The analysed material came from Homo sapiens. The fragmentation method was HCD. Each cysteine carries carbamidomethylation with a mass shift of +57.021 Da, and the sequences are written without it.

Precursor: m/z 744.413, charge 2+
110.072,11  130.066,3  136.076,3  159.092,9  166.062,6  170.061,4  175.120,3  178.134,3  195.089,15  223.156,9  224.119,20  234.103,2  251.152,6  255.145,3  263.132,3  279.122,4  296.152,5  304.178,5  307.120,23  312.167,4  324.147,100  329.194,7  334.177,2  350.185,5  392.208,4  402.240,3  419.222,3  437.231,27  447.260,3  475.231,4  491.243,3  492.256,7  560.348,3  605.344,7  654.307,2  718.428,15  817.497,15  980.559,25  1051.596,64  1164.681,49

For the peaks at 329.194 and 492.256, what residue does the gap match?
Observed 163.062, residue mass 163.063, matched to tyrosine (Y).

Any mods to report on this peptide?
No modifications to list.

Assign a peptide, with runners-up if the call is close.
WHIAYVLLYGPR
Conf.: 0.99
Other contenders: none close

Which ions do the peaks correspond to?
y(1) +R 175.120 | y(3) +GP 329.194 | y(4) +Y 492.256 | y(5) +L 605.344 | y(6) +L 718.428 | y(7) +V 817.497 | y(8) +Y 980.559 | y(9) +A 1051.596 | y(10) +I 1164.681 | b(2) +WH 324.147 | b(3) +I 437.231 | y(2)-NH3 255.145 | y(3)-NH3 312.167 | y(4)-NH3 475.231 | b(3)-H2O 419.222 | a(2) 296.152 | int HI-CO 223.156 | int HI 251.152 | int AYV 334.177 | int IAYV 447.260 | imm(H) 110.072 | imm(Y) 136.076 | imm(W) 159.092

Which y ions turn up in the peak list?
y1, y3, y4, y5, y6, y7, y8, y9 and y10.

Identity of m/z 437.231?
It is b(3) at m/z 437.231: the first 3 residues (WHI), charge 1+.